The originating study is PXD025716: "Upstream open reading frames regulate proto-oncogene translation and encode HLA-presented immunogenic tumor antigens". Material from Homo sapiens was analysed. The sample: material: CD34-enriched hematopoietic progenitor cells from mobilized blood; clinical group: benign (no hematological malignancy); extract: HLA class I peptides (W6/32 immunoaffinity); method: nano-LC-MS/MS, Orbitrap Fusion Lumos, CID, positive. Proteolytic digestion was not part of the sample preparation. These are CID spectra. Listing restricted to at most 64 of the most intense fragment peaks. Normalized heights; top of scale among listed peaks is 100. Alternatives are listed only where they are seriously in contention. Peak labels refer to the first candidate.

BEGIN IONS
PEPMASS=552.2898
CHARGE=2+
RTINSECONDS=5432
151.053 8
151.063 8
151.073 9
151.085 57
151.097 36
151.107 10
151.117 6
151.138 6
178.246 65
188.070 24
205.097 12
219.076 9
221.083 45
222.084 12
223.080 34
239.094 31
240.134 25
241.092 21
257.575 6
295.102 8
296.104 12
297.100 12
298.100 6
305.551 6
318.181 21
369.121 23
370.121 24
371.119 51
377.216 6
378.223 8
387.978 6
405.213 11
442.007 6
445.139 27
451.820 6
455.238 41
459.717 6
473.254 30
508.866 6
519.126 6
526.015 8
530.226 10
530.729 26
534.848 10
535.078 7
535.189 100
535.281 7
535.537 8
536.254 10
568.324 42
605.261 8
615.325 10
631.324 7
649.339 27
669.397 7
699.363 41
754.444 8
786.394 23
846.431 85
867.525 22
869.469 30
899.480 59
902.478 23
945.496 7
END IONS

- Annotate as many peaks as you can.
  205.097 [y1]; 240.134 [b3-H2O]; 318.181 [y2]; 377.216 [a4]; 405.213 [b4]; 455.238 [y3]; 473.254 [y7²⁺]; 536.254 [b5]; 568.324 [y4]; 631.324 [b6-H2O]; 649.339 [b6]; 699.363 [y5]; 786.394 [b7]; 846.431 [y6]; 899.480 [b8]; 945.496 [y7]

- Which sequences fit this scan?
  1. ASVFMLHIW (confident)

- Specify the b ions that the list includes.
  b4, b5, b6, b7 and b8.

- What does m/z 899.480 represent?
  m/z 899.480, ion b8, the first 8 residues (ASVFMLHI), charge 1+.